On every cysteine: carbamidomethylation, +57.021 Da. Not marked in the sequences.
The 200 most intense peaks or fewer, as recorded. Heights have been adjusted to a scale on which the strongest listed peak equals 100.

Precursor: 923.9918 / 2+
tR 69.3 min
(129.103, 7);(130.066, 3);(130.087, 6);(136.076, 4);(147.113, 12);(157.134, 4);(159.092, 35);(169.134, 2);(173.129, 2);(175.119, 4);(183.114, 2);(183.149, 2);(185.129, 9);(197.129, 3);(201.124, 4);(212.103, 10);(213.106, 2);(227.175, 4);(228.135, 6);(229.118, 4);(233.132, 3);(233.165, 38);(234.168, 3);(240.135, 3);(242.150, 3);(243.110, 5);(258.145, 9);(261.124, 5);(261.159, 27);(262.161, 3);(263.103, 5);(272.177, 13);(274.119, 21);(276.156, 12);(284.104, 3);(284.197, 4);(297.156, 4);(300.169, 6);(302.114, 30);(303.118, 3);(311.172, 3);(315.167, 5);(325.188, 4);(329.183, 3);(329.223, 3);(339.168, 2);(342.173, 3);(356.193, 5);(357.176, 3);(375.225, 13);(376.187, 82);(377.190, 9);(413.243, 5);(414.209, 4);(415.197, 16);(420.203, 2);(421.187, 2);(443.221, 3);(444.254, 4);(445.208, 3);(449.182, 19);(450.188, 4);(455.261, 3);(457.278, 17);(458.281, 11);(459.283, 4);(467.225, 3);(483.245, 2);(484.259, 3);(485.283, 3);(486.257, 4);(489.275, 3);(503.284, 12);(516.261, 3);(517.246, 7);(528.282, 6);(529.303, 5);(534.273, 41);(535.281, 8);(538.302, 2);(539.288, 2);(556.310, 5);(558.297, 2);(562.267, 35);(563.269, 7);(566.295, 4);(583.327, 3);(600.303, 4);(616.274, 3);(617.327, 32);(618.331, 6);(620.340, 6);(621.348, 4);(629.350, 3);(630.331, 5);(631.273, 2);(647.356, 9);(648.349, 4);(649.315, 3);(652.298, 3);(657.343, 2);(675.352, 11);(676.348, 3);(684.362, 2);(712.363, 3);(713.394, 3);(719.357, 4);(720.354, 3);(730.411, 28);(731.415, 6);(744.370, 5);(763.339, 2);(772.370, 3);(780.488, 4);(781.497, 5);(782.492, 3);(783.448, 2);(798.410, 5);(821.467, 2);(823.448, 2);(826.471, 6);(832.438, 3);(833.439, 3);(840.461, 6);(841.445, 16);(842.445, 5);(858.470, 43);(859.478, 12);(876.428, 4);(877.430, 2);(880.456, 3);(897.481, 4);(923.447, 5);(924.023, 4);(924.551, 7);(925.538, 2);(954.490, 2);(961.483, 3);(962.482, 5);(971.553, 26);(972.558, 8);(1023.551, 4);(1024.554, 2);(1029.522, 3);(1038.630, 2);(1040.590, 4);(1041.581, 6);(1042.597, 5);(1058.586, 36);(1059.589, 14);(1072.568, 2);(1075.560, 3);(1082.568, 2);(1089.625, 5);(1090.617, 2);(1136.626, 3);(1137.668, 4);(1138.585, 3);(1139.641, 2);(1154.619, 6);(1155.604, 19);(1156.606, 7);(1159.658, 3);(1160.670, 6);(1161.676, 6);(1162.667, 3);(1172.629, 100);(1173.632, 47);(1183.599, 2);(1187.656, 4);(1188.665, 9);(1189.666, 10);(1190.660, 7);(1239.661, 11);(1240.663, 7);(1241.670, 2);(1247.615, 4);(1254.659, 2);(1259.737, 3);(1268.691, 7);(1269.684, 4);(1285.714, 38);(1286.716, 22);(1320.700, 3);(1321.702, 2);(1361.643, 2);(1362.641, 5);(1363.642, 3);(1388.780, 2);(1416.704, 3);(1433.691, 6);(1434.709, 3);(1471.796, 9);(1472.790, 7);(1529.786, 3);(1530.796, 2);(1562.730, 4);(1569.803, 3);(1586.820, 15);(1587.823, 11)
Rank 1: LFDWINSIQLNQVEK (confidence 95%)
Modifications: none | Formula: C85H131N21O25 | Calculated monoisotopic mass: 1845.9625 Da | Mass error: +3.5 ppm | Cleavages seen: 13 of 14 | Measured neutral mass: 1845.969 Da | Residues whose order the peaks leave open: L1-F2
Fragment assignments: 147.113 -> y1 | 276.156 -> y2 | 375.225 -> y3 | 503.284 -> y4 | 617.327 -> y5 | 730.411 -> y6 | 858.470 -> y7 | 971.553 -> y8 | 1058.586 -> y9 | 1172.629 -> y10 | 1285.714 -> y11 | 1471.796 -> y12 | 1586.820 -> y13 | 261.159 -> b2 | 376.187 -> b3 | 562.267 -> b4 | 675.352 -> b5 | 876.428 -> b7 | 129.103 -> y1-H2O | 130.087 -> y1-NH3 | 258.145 -> y2-H2O | 486.257 -> y4-NH3 | 600.303 -> y5-NH3 | 840.461 -> y7-H2O | 841.445 -> y7-NH3 | 1154.619 -> y10-H2O | 1155.604 -> y10-NH3 | 1268.691 -> y11-NH3 | 1569.803 -> y13-NH3 | 657.343 -> b5-H2O | 772.370 -> b6-NH3 | 233.165 -> a2 | 534.273 -> a4 | 647.356 -> a5 | 173.129 -> internal SI-CO | 183.114 -> internal SI-H2O | 201.124 -> internal SI | 228.135 -> internal IN | 229.118 -> internal VE | 242.150 -> internal IQ | 243.110 -> internal NQ | 263.103 -> internal FD | 272.177 -> internal WI-CO | 274.119 -> internal DW-CO | 297.156 -> internal INS-H2O | 300.169 -> internal WI | 302.114 -> internal DW | 311.172 -> internal SIQ-H2O | 315.167 -> internal INS | 329.183 -> internal SIQ | 339.168 -> internal QVE-H2O | 342.173 -> internal NQV | 356.193 -> internal QLN | 357.176 -> internal QVE | 414.209 -> internal WIN | 415.197 -> internal DWI | 443.221 -> internal NSIQ | 449.182 -> internal FDW | 455.261 -> internal LNQV | 484.259 -> internal QLNQ | 159.092 -> imm. W | 234.168 -> a2 iso1 | 262.161 -> b2 iso1 | 303.118 -> internal DW iso1 | 377.190 -> b3 iso1 | 450.188 -> internal FDW iso1 | 535.281 -> a4 iso1 | 563.269 -> b4 iso1 | 618.331 -> y5 iso1 | 648.349 -> a5 iso1 | 676.348 -> b5 iso1 | 731.415 -> y6 iso1 | 842.445 -> y7-NH3 iso1 | 859.478 -> y7 iso1 | 877.430 -> b7 iso1 | 972.558 -> y8 iso1 | 1059.589 -> y9 iso1 | 1156.606 -> y10-NH3 iso1 | 1173.632 -> y10 iso1 | 1269.684 -> y11-NH3 iso1 | 1286.716 -> y11 iso1 | 1472.790 -> y12 iso1 | 1587.823 -> y13 iso1
Likely also present: LLDAGAGIVIVPTVPDLGK, 2+, precursor 924.55. Ions: 227.175 -> b2 | 413.243 -> b4 | 529.303 -> y5 | 826.471 -> y8 | 925.538 -> y9 | 1038.630 -> y10

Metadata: The sample derives from Photorhabdus laumondii. Protease for the digest: trypsin. Acquired on Q Exactive.